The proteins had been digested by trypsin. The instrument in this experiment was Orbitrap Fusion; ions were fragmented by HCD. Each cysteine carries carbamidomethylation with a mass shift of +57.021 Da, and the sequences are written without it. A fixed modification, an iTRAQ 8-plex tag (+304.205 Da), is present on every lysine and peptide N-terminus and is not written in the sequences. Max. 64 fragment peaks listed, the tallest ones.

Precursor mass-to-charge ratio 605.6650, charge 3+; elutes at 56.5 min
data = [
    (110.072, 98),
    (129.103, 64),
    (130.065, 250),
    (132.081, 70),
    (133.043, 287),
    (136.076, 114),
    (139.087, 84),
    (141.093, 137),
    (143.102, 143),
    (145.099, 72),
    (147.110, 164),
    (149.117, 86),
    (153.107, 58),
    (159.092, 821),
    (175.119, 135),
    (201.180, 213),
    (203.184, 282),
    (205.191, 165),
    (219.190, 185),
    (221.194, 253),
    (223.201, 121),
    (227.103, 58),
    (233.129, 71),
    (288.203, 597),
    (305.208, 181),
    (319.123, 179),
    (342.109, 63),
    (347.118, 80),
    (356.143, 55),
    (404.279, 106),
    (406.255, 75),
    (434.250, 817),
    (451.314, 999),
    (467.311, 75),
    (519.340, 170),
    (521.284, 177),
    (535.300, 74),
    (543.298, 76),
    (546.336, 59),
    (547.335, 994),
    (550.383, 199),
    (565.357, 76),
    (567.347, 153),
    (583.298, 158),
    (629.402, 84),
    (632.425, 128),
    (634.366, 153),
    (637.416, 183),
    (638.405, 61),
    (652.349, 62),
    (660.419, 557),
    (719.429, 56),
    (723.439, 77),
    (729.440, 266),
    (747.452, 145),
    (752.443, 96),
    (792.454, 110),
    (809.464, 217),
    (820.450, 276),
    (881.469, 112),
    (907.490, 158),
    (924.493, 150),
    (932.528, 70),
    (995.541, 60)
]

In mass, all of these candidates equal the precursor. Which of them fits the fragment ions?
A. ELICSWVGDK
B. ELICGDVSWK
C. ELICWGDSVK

Answer: C
For the b and y ions, the match counts are 7 for A, 6 for B and 10 for C.

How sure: confident, 99%
What each peak is:
451.31  y1
550.38  y2
637.42  y3
752.44  y4
809.46  y5
995.54  y6
434.25  b1
547.34  b2
660.42  b3
820.45  b4
406.26  a1
519.34  a2
632.43  a3
792.45  a4
319.12  internal CW-CO
347.12  internal CW
133.04  Imm-C(cam)
159.09  Imm-W